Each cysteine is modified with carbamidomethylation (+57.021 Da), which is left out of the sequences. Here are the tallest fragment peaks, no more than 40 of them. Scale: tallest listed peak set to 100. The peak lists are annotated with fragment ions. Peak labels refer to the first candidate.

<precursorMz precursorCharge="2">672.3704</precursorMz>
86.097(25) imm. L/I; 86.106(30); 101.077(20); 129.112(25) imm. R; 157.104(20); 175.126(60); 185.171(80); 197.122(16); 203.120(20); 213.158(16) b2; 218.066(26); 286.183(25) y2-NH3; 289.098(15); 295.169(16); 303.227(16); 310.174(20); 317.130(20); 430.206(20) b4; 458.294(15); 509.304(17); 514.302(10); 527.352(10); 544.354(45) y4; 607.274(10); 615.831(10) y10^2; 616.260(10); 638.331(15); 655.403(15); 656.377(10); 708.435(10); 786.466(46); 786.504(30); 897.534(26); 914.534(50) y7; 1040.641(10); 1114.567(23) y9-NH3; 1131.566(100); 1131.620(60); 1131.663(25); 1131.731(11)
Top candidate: LVGCQIEQIKR - probable, 90%
Modified residues: only the fixed ones
Molecular formula: C57H102N18O17S
Precursor mass error: -9.6 ppm
Intensity explained: 23%
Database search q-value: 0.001

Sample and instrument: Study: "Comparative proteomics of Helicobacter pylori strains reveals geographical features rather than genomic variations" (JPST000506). Experimental condition: organism: Helicobacter pylori. Protease for the digest: trypsin.